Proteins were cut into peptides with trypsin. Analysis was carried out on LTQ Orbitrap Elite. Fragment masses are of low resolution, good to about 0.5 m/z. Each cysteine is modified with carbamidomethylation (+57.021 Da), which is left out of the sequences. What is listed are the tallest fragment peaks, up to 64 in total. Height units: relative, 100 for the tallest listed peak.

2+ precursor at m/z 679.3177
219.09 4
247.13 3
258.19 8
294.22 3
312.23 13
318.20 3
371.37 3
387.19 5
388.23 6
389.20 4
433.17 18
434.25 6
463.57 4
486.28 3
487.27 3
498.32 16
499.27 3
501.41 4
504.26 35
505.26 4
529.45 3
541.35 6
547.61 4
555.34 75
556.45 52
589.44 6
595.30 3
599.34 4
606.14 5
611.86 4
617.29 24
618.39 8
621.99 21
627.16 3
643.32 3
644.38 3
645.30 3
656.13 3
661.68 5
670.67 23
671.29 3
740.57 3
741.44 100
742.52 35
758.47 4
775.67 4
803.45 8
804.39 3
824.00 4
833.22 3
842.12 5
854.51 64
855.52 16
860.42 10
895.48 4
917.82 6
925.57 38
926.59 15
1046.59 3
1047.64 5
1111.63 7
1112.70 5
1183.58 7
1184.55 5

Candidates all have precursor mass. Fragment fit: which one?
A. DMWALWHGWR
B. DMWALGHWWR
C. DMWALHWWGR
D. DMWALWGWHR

DMWALWGWHR, option D.

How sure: secure
Explained peaks: 312.23 -> y2 | 498.32 -> y3 | 555.34 -> y4 | 741.44 -> y5 | 371.37 -> y5^2 | 854.51 -> y6 | 925.57 -> y7 | 1111.63 -> y8 | 621.99 -> y9^2 | 247.13 -> b2 | 433.17 -> b3 | 504.26 -> b4 | 617.29 -> b5 | 803.45 -> b6 | 860.42 -> b7 | 1046.59 -> b8 | 1183.58 -> b9 | 294.22 -> y2-H2O | 486.28 -> b4-H2O | 599.34 -> b5-H2O | 219.09 -> a2 | 670.67 -> precursor-H2O^2 | 434.25 -> b3 M+1 | 499.27 -> y3 M+1 | 505.26 -> b4 M+1 | 618.39 -> b5 M+1 | 742.52 -> y5 M+1 | 804.39 -> b6 M+1 | 855.52 -> y6 M+1 | 926.59 -> y7 M+1 | 1112.70 -> y8 M+1 | 1184.55 -> b9 M+1